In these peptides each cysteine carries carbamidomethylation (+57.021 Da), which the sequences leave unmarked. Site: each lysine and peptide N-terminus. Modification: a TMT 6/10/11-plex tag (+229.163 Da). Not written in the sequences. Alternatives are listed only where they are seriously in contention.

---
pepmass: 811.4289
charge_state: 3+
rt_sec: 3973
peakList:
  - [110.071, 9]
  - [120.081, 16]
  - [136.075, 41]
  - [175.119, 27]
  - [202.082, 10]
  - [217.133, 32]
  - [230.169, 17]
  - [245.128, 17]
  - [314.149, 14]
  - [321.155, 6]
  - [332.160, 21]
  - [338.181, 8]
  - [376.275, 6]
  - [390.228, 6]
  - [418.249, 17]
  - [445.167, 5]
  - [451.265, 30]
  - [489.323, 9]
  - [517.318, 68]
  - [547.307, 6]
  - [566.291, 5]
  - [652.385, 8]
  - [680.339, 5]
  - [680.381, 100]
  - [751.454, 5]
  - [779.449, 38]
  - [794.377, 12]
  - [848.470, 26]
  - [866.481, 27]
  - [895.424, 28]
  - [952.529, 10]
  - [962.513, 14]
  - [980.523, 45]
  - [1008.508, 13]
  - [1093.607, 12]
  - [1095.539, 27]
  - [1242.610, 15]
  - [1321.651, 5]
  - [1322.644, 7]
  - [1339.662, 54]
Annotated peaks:
immonium F: 120.081
immonium Y: 136.075
y1: 175.119
int(SN): 202.082
int(PF-CO): 217.133
intact tag: 230.169
int(PF): 245.128
y2-NH3: 321.155
y5-NH3^2: 332.160
y2: 338.181
b2: 418.249
int(TNND): 445.167
y3: 451.265
a3: 489.323
b3: 517.318
y4: 566.291
a4: 652.385
y5: 680.339
b4: 680.381
a5: 751.454
b5: 779.449
y6: 794.377
b6-H2O: 848.470
b6: 866.481
y7: 895.424
a7: 952.529
b7-H2O: 962.513
b7: 980.523
y8: 1008.508
b8: 1093.607
y9: 1095.539
y10: 1242.610
y11-H2O: 1321.651
y11-NH3: 1322.644
y11: 1339.662
Hits:
* STVYVSNLPFSLTNNDLYR (confidence 0.99)
Elemental formula: C107[13C]4H171N26[15N]O34
Matched intensity: 95%
Bonds covered: 17 of 18
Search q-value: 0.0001
Taxon: Homo sapiens

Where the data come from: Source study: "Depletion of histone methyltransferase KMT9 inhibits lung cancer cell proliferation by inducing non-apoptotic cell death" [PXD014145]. Species of origin: Homo sapiens. Experimental condition: strain: A549; material: cells; time: 3 days after transfection; medium: DMEM with 10% fetal calf serum; mixed conditions: siControl and siKMT9alpha knock-down, 4 replicates each. Proteins were digested with trypsin. The measurements used Q Exactive as the mass spectrometer and HCD for fragmentation.